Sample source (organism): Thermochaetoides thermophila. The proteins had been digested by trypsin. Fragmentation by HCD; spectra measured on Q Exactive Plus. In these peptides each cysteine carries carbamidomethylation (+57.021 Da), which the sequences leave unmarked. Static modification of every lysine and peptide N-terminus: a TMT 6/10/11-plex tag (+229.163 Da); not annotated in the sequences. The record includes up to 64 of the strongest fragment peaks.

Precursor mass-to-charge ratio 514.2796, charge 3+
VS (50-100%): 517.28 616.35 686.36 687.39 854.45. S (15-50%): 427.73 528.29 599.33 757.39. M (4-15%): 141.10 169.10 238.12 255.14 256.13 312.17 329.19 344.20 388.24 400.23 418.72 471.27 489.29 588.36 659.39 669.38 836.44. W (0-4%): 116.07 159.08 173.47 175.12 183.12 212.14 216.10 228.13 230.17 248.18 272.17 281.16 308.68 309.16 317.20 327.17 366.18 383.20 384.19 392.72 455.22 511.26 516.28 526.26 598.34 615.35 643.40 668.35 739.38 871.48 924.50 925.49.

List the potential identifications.
SAEVAPASAGAAGPR [near certain]

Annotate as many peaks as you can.
internal AP-CO 141.10
internal AS 159.08
internal AP 169.10
y1 175.12
internal SAG 216.10
whole tag 230.17
internal PAS-H2O 238.12
y2-NH3 255.14
internal PAS 256.13
y2 272.17
y3-NH3 312.17
b1 317.20
internal APAS 327.17
y3 329.19
y4-NH3 383.20
internal PASAG 384.19
b2 388.24
y4 400.23
y10-H2O^2 418.72
y10^2 427.73
internal PASAGA 455.22
y5 471.27
a3 489.29
y6-NH3 511.26
b3 517.28
y6 528.29
a4 588.36
b4-H2O 598.34
y7 599.33
b4 616.35
a5 659.39
y8-H2O 668.35
b5-H2O 669.38
y8 686.36
b5 687.39
y9-H2O 739.38
y9 757.39
y10-H2O 836.44
y10 854.45
b8-H2O 924.50
y11 925.49

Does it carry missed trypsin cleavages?
No site was missed.

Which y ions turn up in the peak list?
y1, y2, y3, y4, y5, y6, y7, y8, y9, y10 and y11.

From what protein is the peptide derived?
Pyrimidine-specific carbamoyl phosphate synthase-aspartate carbamoyl transferase (CTHT_0032600, G0S583, Chaetomium thermophilum), residues 1905 to 1919.

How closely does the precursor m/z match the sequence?
From the calculated m/z, 514.2809, an error of -2.5 ppm follows.